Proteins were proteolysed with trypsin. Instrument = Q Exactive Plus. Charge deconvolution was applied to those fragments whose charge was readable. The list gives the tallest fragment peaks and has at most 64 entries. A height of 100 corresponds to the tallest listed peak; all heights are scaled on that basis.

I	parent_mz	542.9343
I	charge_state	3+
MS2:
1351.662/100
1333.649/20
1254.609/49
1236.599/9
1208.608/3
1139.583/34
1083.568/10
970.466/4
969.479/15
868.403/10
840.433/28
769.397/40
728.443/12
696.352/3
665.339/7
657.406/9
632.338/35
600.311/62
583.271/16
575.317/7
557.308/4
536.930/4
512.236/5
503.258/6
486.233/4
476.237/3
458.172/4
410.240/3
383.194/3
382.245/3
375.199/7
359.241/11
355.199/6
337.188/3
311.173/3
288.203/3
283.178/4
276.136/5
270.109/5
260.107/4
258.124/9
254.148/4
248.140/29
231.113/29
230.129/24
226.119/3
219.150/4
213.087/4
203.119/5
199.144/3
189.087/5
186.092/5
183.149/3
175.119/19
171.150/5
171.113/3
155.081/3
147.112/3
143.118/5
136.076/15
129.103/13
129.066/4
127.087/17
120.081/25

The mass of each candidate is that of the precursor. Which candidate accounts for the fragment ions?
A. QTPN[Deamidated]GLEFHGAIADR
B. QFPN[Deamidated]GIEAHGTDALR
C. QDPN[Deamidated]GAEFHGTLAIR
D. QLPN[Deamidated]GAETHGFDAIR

Candidate B.

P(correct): 0.98
Explained peaks: immonium F = 120.08, internal GI-CO = 143.12, internal GI = 171.11, y1 = 175.12, internal PN[Deamidated] = 213.09, a2 = 248.14, b2-H2O = 258.12, internal PN[Deamidated]G = 270.11, b2 = 276.14, y2 = 288.20, y3 = 359.24, internal PN[Deamidated]GI = 383.19, y9-H2O^2 = 476.24, internal PN[Deamidated]GIE = 512.24, parent-H2O^3 = 536.93, y5-H2O = 557.31, y5 = 575.32, internal PN[Deamidated]GIEA = 583.27, y6 = 632.34, y7 = 769.40, y8 = 840.43, y9 = 969.48, y11 = 1139.58, y12-H2O = 1236.60, y12 = 1254.61, y13-H2O = 1333.65, y13 = 1351.66